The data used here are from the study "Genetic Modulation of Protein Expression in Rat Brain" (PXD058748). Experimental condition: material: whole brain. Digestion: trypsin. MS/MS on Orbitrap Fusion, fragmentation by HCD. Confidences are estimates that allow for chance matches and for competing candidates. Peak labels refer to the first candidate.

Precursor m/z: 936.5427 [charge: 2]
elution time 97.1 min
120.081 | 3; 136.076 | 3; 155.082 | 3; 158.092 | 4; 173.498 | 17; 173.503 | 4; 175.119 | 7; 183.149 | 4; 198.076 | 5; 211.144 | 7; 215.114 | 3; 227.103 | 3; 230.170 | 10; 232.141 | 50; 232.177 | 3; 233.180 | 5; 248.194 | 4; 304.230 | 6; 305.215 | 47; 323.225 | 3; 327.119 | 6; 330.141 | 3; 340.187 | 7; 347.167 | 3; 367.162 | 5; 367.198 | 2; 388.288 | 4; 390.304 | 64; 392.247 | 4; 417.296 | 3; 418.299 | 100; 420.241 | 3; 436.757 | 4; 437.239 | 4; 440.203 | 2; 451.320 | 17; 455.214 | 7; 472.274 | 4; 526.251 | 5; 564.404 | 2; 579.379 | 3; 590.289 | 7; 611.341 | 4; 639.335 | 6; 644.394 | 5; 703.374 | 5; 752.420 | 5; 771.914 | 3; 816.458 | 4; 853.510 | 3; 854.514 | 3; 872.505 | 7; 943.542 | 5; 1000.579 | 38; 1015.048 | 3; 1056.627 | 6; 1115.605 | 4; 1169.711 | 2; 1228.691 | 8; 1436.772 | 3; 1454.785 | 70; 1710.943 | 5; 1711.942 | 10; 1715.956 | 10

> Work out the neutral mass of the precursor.
A neutral mass of 1871.071 Da follows from (m/z − 1.00728) × 2.

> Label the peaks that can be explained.
y_1: 175.119
y_2: 232.141
y_3: 347.167
y_6: 590.289
y_7: 703.374
y_8: 816.458
y_10: 1000.579
y_11: 1115.605
y_12: 1228.691
y_14: 1454.785
b_1: 418.299
b_3: 644.394
b_5: 872.505
b_6: 943.542
b_7: 1056.627
b_8: 1169.711
y_1-NH3: 158.092
y_2-NH3: 215.114
y_3-NH3: 330.141
y_14-H2O: 1436.772
a_1: 390.304
int. PE: 227.103
int. PEL: 340.187
int. PELD: 455.214
int. PELDA: 526.251
int. PELDAL: 639.335
intact tag: 305.215

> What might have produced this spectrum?
(tmtpro)-IPELDALLLGSVDGR
Probability correct: 0.99

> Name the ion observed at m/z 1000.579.
At m/z 1000.579 the ion is y_10, which denotes the last 10 residues (ALLLGSVDGR), charge 1+.

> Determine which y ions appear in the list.
y1, y2, y3, y6, y7, y8, y10, y11, y12 and y14.